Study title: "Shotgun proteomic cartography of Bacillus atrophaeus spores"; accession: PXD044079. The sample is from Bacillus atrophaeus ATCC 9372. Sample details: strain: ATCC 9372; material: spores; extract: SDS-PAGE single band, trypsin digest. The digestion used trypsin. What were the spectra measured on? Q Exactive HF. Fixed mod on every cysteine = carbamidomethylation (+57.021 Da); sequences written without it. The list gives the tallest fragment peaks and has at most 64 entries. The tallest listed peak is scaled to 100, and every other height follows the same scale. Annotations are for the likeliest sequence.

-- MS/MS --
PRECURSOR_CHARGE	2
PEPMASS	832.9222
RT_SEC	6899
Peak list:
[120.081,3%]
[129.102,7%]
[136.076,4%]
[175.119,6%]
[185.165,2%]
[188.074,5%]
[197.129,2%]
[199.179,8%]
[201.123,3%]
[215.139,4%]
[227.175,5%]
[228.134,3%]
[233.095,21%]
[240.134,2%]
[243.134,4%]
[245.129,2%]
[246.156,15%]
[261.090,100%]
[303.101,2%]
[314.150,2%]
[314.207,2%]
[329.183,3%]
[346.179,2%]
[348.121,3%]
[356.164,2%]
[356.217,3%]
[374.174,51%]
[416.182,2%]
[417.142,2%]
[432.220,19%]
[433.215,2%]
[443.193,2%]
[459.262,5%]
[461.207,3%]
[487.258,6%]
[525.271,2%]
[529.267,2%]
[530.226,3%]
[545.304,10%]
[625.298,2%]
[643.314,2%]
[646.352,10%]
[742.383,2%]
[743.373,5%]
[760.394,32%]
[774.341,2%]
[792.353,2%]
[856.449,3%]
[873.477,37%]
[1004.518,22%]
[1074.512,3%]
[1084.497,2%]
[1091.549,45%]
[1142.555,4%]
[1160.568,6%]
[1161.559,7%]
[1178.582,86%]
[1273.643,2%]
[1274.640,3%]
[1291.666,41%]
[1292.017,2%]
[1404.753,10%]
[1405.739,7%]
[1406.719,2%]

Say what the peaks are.
b2: 261.090
y11: 1178.582
b3: 374.174
y10: 1091.549
y12: 1291.666
y8: 873.477
y7: 760.394
y9: 1004.518
a2: 233.095
y4: 432.220
y2: 246.156
y13: 1404.753
y6: 646.352
y5: 545.304
internal IL-CO: 199.179
y11-NH3: 1161.559
y11-H2O: 1160.568
b4: 487.258
y1: 175.119
internal IL: 227.175
a4: 459.262
y7-NH3: 743.373
internal EI: 243.134
internal TL: 215.139
internal LS: 201.123
internal LN: 228.134
y12-NH3: 1274.640
y8-NH3: 856.449
internal EIL: 356.217
internal LNT: 329.183
b3-H2O: 356.164
b6-H2O: 643.314
internal TL-H2O: 197.129
a3: 346.179
internal ILS: 314.207
y7-H2O: 742.383

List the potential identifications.
MEILSSMLNTLGEAR - 99%

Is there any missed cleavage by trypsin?
Count: 0.

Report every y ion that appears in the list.
y1, y2, y4, y5, y6, y7, y8, y9, y10, y11, y12 and y13.